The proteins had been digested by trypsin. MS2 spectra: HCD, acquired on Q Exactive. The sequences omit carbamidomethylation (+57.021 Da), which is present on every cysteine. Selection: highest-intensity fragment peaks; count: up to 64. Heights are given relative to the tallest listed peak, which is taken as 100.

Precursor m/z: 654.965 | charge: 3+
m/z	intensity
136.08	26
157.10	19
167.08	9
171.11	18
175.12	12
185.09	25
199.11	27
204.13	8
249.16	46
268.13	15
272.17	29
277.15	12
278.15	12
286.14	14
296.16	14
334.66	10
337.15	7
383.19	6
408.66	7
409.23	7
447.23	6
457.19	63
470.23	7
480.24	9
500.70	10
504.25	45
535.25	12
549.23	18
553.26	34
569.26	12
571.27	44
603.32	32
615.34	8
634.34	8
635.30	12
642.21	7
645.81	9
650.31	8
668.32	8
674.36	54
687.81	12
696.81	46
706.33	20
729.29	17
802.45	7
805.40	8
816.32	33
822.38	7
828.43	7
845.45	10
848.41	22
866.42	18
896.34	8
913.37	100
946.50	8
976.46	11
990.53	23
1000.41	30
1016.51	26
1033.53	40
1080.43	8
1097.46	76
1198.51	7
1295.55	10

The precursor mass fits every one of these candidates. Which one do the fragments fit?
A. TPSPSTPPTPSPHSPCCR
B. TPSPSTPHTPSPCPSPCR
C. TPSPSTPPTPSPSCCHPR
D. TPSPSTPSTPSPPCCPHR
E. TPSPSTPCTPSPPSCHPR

C
Matched b and y ions stand at 19 for A, 9 for B, 23 for C, 12 for D and 12 for E.

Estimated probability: 90%
Competing matches: PTSPSTPPTPSPSCCHPR - 10%
Labelled peaks for the leading candidate: 157.10 -> internal PS-CO, 167.08 -> internal PS-H2O, 171.11 -> a2, 175.12 -> y1, 185.09 -> internal PS, 199.11 -> b2, 268.13 -> b3-H2O, 272.17 -> y2, 278.15 -> internal TPP-H2O, 286.14 -> b3, 296.16 -> internal TPP, 383.19 -> b4, 408.66 -> y6^2, 409.23 -> y3, 457.19 -> y7^2, 470.23 -> b5, 480.24 -> internal PSTPP, 500.70 -> y8^2, 549.23 -> y9^2, 553.26 -> b6-H2O, 569.26 -> y4, 571.27 -> b6, 642.21 -> internal PSCCH, 650.31 -> b7-H2O, 668.32 -> b7, 687.81 -> y12-H2O^2, 696.81 -> y12^2, 729.29 -> y5, 816.32 -> y6, 848.41 -> b9-H2O, 866.42 -> b9, 896.34 -> y7-NH3, 913.37 -> y7, 1000.41 -> y8, 1080.43 -> y9-NH3, 1097.46 -> y9, 1198.51 -> y10, 1295.55 -> y11